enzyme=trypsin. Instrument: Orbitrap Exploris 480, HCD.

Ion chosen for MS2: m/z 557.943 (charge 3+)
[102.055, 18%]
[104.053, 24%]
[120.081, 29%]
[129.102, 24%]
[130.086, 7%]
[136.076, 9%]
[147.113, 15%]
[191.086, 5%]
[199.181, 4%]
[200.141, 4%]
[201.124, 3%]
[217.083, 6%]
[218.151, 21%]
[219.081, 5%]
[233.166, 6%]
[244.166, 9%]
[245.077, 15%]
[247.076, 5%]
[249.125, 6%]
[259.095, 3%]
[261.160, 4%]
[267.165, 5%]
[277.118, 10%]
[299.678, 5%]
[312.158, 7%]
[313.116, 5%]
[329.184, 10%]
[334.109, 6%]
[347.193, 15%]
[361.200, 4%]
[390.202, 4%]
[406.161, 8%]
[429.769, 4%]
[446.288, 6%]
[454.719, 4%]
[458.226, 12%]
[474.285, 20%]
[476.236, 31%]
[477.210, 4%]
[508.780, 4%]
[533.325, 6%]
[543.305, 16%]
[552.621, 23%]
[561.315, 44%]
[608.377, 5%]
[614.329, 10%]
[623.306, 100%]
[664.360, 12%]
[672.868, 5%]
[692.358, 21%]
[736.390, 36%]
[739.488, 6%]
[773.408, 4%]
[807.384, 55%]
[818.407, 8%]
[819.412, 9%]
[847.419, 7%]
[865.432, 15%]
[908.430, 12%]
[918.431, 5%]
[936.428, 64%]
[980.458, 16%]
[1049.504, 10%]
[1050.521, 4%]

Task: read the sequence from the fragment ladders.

The precursor's neutral mass is 1670.807 Da, given m/z 557.943 and charge 3+.

For the y series, read from the C-terminus and start from water plus a proton (19.018):
y1 147.113: +128.095 = K
y2 218.151: +71.038 = A
y3 347.193: +129.042 = E
y4 476.236: +129.043 = E
y5 623.306: +147.070 = F
y6 736.390: +113.084 = L/I
y7 865.432: +129.042 = E
y8 980.458: +115.026 = D
How far from the last y ion to MH+? 691.36 = residues left unassigned

b ions in order from the N-terminus, measured from a proton (1.007):
b? 361.200: +360.193 = residues left unassigned
b? 474.285: +113.085 = L/I
b? 561.315: +87.030 = S
b? 692.358: +131.043 = M
b? 807.384: +115.026 = D
b? 936.428: +129.044 = E
b? 1049.504: +113.076 = L/I

These singly charged ions give only part of the sequence: <360.193>LSMDELFEEAK. I and L are not distinguished.

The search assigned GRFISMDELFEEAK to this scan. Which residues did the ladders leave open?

The gap of 360.193 is GRF, calculated 360.191.
Total: 1670.797 Da calculated, 1670.807 Da from the precursor.

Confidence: 99%
Peak annotations:
y5	623.306
b8	936.428
b7	807.384
b5	561.315
y6	736.390
y4	476.236
immonium F	120.081
immonium M	104.053
y1-H2O	129.102
b6	692.358
y2	218.151
b4	474.285
immonium E	102.055
y8	980.458
b5-H2O	543.305
int DE	245.077
y7	865.432
y3	347.193
y1	147.113
a6	664.360
a8	908.430
y4-H2O	458.226
y3-H2O	329.184
b9	1049.504
int FE	277.118
int FEE	406.161
y5^2	312.158
y7-H2O	847.419
y1-NH3	130.086
a4	446.288
int DE-CO	217.083
int FI-CO	233.166
int SMD	334.109
int FE-CO	249.125
int SM	219.081
int MD	247.076
int SM-CO	191.086
int FI	261.160
b3	361.200
int ELF	390.202
y2-H2O	200.141
int EE	259.095
y2-NH3	201.124